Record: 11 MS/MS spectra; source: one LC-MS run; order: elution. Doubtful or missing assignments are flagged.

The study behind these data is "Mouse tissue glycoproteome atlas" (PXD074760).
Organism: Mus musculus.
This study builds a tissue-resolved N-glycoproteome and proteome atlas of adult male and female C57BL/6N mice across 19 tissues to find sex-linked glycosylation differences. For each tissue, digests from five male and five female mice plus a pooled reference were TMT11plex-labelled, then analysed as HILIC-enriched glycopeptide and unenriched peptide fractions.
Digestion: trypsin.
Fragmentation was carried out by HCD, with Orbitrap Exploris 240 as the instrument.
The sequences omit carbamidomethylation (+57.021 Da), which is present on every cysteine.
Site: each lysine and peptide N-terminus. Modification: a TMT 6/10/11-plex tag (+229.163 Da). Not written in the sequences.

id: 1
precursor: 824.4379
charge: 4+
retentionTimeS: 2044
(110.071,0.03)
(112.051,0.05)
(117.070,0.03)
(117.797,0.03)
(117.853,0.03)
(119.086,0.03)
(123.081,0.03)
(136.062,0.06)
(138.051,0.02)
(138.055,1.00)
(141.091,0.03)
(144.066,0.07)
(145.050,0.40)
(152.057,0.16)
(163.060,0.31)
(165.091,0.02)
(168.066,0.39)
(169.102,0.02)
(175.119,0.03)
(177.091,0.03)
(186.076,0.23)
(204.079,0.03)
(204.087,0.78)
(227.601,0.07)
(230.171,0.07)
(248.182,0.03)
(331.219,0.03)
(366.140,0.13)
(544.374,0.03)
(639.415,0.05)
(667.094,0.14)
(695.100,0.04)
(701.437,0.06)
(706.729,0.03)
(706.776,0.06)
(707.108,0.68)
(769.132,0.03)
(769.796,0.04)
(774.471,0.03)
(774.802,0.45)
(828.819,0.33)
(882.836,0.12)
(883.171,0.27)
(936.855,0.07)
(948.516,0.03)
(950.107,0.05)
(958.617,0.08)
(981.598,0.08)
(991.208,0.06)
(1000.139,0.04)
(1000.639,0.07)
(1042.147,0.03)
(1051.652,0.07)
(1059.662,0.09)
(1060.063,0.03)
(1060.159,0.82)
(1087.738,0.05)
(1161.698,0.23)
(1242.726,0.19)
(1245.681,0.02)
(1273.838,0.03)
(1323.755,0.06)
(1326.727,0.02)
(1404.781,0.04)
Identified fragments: HexNAc fragment oxonium 138.055, HexNAc fragment oxonium 144.066, HexNAc-2H2O oxonium 168.066, y1 175.119, HexNAc-H2O oxonium 186.076, HexNAc oxonium 204.087, tag ion 230.171, b1 331.219, HexHexNAc oxonium 366.140, y5(2+) 544.374, Y0(3+) 639.415, Y1(3+) 707.108, Y2(3+) 774.802, Y3(3+) 828.819, Y4(3+) 882.836, Y4(3+)+i 883.171, Y5(3+) 936.855, Y0(2+) 958.617, Y1(2+) 1060.159, y5 1087.738, Y2(2+) 1161.698, Y3(2+) 1242.726, y7 1273.838, Y4(2+) 1323.755, Y5(2+) 1404.781
Best hit: TVNVSVPKKTR plus an N-glycan near 1379 Da; its composition is open [90%]

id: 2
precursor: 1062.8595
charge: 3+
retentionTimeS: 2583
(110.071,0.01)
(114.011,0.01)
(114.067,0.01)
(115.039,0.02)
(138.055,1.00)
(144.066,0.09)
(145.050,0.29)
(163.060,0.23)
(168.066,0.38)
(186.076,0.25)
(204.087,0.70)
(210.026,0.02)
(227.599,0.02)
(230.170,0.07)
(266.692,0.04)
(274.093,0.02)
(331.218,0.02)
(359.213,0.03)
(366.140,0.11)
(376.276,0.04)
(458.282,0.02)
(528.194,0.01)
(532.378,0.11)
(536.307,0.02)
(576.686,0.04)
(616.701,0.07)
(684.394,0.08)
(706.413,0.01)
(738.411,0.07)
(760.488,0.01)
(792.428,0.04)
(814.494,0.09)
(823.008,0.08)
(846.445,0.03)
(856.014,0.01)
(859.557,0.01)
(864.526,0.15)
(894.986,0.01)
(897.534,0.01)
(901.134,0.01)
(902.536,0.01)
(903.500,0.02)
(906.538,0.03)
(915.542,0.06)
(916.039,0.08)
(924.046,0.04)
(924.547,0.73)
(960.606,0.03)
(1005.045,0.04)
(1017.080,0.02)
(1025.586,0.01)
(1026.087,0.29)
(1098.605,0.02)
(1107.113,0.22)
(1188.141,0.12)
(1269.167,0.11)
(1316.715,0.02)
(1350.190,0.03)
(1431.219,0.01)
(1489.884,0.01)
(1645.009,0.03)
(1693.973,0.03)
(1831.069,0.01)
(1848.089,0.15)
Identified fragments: HexNAc fragment oxonium 138.055, HexNAc fragment oxonium 144.066, HexNAc-2H2O oxonium 168.066, HexNAc-H2O oxonium 186.076, HexNAc oxonium 204.087, tag ion 230.170, y2(2+) 266.692, a1 331.218, b1 359.213, HexHexNAc oxonium 366.140, y1 376.276, b2 458.282, Hex2HexNAc oxonium 528.194, y2 532.378, Y1(3+) 616.701, Y2(3+) 684.394, Y3(3+) 738.411, y4 760.488, Y4(3+) 792.428, Y0(2+) 823.008, Y5(3+) 846.445, y5 859.557, Y1(2+) 924.547, y6 960.606, Y2(2+) 1026.087, Y3(2+) 1107.113, Y4(2+) 1188.141, Y5(2+) 1269.167, Y0 1645.009, Y1 1848.089
Best hit: EVNITVIDRK with an N-glycan of about 1541 Da, composition not settled, taking the precursor as the M+1 isotope peak [90%]

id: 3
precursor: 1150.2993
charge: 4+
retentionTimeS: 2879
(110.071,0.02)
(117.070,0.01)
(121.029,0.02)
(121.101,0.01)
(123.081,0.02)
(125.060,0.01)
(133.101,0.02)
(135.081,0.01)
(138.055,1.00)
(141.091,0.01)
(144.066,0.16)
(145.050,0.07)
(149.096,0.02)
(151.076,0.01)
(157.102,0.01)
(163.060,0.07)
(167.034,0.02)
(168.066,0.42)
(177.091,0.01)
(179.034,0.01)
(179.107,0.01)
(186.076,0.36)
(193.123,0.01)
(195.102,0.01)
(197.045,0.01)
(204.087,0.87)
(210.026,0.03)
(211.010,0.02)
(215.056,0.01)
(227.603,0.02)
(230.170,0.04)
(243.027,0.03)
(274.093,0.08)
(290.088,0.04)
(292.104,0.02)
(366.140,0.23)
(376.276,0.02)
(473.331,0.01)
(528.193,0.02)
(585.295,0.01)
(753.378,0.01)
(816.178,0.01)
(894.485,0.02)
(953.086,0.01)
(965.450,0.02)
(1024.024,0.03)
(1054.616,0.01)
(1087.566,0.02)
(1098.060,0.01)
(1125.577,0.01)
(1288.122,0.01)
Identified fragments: -
Best hit: unknown

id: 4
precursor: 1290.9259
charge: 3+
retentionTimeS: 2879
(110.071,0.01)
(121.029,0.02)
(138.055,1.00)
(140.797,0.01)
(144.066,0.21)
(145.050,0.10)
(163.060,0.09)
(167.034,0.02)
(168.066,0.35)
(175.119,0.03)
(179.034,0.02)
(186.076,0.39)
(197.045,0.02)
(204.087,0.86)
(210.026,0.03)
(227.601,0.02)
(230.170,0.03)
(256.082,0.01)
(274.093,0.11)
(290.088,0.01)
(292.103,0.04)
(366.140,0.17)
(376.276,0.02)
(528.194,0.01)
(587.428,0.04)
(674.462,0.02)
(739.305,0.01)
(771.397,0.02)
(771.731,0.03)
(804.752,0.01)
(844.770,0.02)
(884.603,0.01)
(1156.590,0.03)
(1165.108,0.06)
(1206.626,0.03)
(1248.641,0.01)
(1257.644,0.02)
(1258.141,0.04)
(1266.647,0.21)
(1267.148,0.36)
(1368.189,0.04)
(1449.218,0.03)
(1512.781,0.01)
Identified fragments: HexNAc fragment oxonium 138.055, HexNAc fragment oxonium 144.066, HexNAc-2H2O oxonium 168.066, y1 175.119, HexNAc-H2O oxonium 186.076, HexNAc oxonium 204.087, tag ion 230.170, HexHexNAc oxonium 366.140, Hex2HexNAc oxonium 528.194, b1 587.428, b2 674.462, y6 739.305, Y1(3+) 844.770, b4 884.603, Y0(2+) 1165.108, Y1(2+) 1266.647, Y1(2+)+i 1267.148, Y2(2+) 1368.189, Y3(2+) 1449.218
Best hit: KSPLTGTWNFTSCSER with an N-glycan of about 1541 Da, composition not settled, taking the precursor as the M+1 isotope peak [90%]

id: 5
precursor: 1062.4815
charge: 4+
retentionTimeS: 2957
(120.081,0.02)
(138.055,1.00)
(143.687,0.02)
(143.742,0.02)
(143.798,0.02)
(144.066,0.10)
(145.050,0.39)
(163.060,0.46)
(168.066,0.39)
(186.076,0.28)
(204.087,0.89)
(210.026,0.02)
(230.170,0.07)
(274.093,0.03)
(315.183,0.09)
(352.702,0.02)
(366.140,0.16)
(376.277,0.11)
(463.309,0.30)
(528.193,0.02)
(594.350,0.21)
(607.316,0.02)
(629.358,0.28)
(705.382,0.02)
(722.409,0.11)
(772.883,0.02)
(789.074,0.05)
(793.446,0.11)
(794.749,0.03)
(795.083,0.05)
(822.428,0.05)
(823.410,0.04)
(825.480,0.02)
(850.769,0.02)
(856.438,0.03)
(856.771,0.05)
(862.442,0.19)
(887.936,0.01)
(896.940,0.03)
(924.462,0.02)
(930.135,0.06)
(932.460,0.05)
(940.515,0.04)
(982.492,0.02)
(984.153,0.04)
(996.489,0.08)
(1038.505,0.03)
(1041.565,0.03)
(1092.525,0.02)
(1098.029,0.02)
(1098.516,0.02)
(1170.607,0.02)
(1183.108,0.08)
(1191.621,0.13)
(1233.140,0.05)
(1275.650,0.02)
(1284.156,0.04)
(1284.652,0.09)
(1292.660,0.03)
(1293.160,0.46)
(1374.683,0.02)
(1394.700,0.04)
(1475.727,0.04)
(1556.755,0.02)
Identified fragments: Imm-F 120.081, HexNAc fragment oxonium 138.055, HexNAc fragment oxonium 144.066, HexNAc-2H2O oxonium 168.066, HexNAc-H2O oxonium 186.076, HexNAc oxonium 204.087, tag ion 230.170, b3(2+) 315.183, y4-H2O(2+) 352.702, HexHexNAc oxonium 366.140, y1 376.277, y2 463.309, Hex2HexNAc oxonium 528.193, y3 594.350, b3 629.358, y4-NH3 705.382, y4 722.409, y5 793.446, Y0(3+) 794.749, Y0(3+)+i 795.083, b5 825.480, Y1(3+) 862.442, Y2(3+) 930.135, y6 940.515, Y3(3+) 984.153, y7 1041.565, y8 1170.607, Y0(2+) 1191.621, y9 1284.652, Y1(2+) 1293.160, Y2(2+) 1394.700, Y3(2+) 1475.727, Y4(2+) 1556.755
Best hit: RQDPVSWNETFAQMSK with an N-glycan of about 1865 Da, composition not settled [90%]

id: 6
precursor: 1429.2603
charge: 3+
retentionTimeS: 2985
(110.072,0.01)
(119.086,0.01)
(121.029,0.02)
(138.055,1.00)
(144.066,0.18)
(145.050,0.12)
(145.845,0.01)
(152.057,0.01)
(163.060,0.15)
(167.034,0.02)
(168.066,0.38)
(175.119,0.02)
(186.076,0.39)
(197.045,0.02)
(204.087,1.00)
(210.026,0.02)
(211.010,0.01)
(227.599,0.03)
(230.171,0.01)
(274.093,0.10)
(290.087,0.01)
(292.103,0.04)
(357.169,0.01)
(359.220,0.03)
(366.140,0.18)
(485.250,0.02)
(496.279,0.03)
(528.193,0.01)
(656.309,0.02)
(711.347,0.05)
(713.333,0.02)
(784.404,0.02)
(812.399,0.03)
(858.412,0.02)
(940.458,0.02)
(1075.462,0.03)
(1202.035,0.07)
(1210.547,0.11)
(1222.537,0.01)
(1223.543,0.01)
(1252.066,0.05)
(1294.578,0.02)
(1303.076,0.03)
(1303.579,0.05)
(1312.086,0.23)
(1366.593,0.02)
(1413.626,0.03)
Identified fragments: Imm-H 110.072, HexNAc fragment oxonium 138.055, HexNAc fragment oxonium 144.066, HexNAc-2H2O oxonium 168.066, y1 175.119, HexNAc-H2O oxonium 186.076, HexNAc oxonium 204.087, tag ion 230.171, b4(2+) 357.169, HexHexNAc oxonium 366.140, y3 485.250, b2 496.279, Hex2HexNAc oxonium 528.193, b3 656.309, y5 711.347, b4 713.333, a5 784.404, b5 812.399, y6 858.412, b6 940.458, y8 1075.462, Y0(2+) 1210.547, y9 1222.537, y9+i 1223.543, Y1(2+) 1312.086, y11 1366.593, Y2(2+) 1413.626
Best hit: EHCGVQNGSFGCFPEYFR with an N-glycan of about 1865 Da, composition not settled, taking the precursor as the M+1 isotope peak [90%]

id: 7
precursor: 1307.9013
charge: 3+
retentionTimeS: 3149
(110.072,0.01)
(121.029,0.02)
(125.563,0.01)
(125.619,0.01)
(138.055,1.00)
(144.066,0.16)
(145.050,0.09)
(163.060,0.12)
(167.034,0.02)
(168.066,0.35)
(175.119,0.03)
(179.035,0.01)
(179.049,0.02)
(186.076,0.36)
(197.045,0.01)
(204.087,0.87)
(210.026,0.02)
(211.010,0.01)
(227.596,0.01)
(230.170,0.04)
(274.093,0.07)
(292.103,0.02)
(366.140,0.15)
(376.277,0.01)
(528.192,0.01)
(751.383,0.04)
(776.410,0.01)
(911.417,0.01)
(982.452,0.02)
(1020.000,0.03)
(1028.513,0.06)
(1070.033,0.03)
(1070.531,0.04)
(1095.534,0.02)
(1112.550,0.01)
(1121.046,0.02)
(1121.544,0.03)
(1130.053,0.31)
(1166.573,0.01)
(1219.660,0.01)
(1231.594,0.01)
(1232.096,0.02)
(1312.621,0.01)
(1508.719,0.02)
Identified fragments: HexNAc fragment oxonium 138.055, HexNAc fragment oxonium 144.066, HexNAc-2H2O oxonium 168.066, y1 175.119, HexNAc-H2O oxonium 186.076, HexNAc oxonium 204.087, tag ion 230.170, HexHexNAc oxonium 366.140, Hex2HexNAc oxonium 528.192, b5 751.383, y6 776.410, b6 911.417, b7 982.452, Y0(2+) 1028.513, b8 1095.534, Y1(2+) 1130.053, b9 1166.573, Y2(2+) 1231.594, Y2(2+)+i 1232.096, Y3(2+) 1312.621
Best hit: GTFTDCALANMTQQIR plus an N-glycan near 1865 Da; its composition is open, taking the precursor as the M+1 isotope peak [90%]

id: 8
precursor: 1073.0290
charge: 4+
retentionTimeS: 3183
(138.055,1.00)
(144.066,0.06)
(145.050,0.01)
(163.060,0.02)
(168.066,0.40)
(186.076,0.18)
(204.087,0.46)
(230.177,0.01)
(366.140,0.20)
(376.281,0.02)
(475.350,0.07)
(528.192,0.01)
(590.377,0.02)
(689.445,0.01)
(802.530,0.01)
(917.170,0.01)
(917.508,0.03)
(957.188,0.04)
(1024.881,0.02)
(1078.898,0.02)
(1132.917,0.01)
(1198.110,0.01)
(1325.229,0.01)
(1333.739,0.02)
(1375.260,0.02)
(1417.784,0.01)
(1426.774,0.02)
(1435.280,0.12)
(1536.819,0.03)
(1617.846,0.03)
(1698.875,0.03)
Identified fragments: HexNAc fragment oxonium 138.055, HexNAc fragment oxonium 144.066, HexNAc-2H2O oxonium 168.066, HexNAc-H2O oxonium 186.076, HexNAc oxonium 204.087, HexHexNAc oxonium 366.140, y1 376.281, y2 475.350, Hex2HexNAc oxonium 528.192, y3 590.377, y4 689.445, y5 802.530, Y1(3+) 957.188, Y2(3+) 1024.881, Y3(3+) 1078.898, Y4(3+) 1132.917, Y0(2+) 1333.739, Y1(2+) 1435.280, Y2(2+) 1536.819, Y3(2+) 1617.846, Y4(2+) 1698.875
Best hit: INVSYTGERPSSNMVIVDVK, glycosylated (about 1623 Da of glycan, composition uncertain) [90%]

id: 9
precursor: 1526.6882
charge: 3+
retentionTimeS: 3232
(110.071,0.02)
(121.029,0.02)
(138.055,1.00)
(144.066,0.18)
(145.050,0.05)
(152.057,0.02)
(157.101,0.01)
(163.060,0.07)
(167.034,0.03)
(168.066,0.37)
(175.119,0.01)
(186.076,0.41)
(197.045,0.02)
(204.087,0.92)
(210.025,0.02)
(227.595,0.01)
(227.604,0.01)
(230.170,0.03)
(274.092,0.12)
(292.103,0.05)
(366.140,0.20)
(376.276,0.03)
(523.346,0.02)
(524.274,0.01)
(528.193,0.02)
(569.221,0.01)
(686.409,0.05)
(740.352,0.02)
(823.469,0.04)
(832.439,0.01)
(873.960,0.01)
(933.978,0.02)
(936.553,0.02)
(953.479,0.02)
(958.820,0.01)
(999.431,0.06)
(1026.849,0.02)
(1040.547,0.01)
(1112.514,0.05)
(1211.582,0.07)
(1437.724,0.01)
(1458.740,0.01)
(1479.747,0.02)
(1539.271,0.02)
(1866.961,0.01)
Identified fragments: Imm-H 110.071, HexNAc fragment oxonium 138.055, HexNAc fragment oxonium 144.066, HexNAc-2H2O oxonium 168.066, HexNAc-H2O oxonium 186.076, HexNAc oxonium 204.087, tag ion 230.170, HexHexNAc oxonium 366.140, y1 376.276, y2 523.346, b2 524.274, Hex2HexNAc oxonium 528.193, y3 686.409, b4 740.352, y4 823.469, y12(2+) 832.439, y5 936.553, Y0(3+) 958.820, b7 999.431, b8 1112.514, b9 1211.582, Y0(2+) 1437.724, Y1(2+) 1539.271
Best hit: MYSEGSDIVPQSNETALHYFK plus an N-glycan near 1703 Da; its composition is open, taking the precursor as the M+1 isotope peak [90%]

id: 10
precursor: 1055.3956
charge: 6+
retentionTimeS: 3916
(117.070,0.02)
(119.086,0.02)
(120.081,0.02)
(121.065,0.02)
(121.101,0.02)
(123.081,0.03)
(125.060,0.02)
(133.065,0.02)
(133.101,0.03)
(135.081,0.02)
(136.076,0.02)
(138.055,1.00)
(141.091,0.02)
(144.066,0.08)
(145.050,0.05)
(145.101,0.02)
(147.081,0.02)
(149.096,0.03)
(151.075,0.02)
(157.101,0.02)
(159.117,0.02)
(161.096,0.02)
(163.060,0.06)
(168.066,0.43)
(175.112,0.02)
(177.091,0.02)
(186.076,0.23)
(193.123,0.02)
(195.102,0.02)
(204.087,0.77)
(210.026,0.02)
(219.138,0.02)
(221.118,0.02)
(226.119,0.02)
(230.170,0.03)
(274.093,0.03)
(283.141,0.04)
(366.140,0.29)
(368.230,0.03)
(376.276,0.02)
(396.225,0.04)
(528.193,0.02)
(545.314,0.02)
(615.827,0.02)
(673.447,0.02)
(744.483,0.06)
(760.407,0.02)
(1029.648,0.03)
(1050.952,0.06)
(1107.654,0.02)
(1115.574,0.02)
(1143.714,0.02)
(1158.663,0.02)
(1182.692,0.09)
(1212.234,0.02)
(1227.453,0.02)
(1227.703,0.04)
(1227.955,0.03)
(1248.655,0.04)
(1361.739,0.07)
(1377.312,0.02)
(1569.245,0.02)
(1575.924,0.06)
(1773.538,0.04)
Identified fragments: -
Best hit: no reliable match

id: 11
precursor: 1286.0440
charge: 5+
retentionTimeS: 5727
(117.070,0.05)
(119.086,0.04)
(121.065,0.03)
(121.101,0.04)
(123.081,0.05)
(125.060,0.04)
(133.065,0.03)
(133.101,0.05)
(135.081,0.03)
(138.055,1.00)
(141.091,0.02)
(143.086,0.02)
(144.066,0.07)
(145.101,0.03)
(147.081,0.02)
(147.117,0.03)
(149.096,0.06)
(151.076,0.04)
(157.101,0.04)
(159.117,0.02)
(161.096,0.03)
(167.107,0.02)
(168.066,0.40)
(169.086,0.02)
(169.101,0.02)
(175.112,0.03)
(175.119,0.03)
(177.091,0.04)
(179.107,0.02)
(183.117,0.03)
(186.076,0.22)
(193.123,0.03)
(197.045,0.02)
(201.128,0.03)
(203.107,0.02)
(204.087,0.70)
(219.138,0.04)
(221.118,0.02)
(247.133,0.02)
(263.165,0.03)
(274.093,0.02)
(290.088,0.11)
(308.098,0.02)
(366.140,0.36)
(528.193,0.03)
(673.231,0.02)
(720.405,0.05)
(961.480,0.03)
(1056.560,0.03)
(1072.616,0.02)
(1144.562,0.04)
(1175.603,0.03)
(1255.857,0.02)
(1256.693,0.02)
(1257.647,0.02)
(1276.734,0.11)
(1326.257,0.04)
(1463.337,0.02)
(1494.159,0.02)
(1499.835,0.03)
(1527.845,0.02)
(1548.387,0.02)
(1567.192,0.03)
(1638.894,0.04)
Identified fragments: -
Best hit: no reliable match